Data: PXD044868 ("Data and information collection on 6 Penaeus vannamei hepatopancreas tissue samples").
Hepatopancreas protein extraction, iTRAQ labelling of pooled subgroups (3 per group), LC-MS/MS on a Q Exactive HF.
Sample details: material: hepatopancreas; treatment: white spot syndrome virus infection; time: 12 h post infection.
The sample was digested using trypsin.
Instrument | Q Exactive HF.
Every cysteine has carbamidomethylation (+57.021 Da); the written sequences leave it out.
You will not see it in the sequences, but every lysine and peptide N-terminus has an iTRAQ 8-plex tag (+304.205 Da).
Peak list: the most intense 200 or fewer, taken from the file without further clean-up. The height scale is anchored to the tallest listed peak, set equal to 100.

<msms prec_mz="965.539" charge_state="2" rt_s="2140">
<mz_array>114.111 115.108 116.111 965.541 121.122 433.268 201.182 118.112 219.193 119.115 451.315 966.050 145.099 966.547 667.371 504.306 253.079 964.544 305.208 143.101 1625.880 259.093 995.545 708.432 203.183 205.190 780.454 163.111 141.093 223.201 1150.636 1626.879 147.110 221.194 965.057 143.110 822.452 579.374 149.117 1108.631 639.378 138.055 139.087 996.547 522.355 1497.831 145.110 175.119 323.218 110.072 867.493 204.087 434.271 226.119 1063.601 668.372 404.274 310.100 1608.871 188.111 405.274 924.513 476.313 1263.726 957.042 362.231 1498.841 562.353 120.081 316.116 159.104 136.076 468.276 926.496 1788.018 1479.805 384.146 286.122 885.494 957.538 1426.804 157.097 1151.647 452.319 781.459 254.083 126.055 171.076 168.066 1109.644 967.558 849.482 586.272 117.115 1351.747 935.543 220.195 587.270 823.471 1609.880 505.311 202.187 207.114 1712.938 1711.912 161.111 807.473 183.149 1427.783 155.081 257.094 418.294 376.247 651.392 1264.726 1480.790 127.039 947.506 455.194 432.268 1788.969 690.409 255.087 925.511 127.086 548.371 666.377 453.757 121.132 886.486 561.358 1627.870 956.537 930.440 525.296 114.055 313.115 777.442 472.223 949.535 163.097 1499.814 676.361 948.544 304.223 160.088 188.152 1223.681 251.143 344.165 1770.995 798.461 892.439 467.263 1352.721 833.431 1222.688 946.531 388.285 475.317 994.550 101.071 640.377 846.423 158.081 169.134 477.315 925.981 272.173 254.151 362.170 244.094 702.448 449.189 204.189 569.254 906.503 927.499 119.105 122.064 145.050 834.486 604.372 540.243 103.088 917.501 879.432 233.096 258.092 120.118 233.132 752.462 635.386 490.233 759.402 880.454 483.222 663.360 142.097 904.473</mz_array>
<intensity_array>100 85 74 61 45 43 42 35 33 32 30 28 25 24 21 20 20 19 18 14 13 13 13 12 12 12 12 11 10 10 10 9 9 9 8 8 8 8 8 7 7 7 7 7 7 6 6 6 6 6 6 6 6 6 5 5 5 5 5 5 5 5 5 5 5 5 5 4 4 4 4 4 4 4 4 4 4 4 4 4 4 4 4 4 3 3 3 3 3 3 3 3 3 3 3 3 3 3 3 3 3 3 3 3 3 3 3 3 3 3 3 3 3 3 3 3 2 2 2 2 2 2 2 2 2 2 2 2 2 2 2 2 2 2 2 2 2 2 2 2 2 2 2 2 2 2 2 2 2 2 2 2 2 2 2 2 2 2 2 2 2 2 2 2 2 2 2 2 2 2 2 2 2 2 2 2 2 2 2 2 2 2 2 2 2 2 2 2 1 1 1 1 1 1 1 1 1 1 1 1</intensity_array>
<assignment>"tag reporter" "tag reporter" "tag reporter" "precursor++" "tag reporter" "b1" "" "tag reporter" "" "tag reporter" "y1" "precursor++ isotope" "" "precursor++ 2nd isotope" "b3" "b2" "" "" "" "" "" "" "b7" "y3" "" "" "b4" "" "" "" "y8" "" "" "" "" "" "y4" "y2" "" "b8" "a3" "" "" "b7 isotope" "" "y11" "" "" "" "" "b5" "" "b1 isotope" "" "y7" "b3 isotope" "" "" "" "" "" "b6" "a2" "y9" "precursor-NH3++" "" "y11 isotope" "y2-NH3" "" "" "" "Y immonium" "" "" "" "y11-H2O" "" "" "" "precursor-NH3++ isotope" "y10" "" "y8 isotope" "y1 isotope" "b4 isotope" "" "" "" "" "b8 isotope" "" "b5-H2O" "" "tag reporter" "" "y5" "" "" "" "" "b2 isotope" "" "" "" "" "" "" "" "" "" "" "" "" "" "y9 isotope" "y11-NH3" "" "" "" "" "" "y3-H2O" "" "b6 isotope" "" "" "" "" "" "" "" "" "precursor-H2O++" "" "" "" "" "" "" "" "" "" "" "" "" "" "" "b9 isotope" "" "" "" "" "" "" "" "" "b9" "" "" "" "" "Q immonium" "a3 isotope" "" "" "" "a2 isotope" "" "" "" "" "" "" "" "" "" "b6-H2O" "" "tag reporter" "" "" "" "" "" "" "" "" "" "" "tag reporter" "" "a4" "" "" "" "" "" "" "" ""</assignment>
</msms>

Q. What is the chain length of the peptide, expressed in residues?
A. Its length is 12 residues.

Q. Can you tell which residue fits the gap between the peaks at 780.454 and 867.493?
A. Subtraction gives 87.039, which matches the residue mass of serine (S) (87.032).

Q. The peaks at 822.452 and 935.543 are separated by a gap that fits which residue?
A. Gap: 113.091 | Match: leucine or isoleucine (L/I) | Residue mass: 113.084

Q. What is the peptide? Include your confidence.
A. QAYLSGAINEQK, firm

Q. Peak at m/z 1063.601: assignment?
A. m/z 1063.601 is labelled y7, which refers to the last 7 residues (GAINEQK), charge 1+.

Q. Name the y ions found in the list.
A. y1, y2, y3, y4, y5, y7, y8, y9, y10 and y11.

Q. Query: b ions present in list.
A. b1, b2, b3, b4, b5, b6, b7, b8 and b9.

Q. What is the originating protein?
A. Beta-1,3-glucan-binding protein (P81182), residues 287 to 298 (shared; other genes: 1).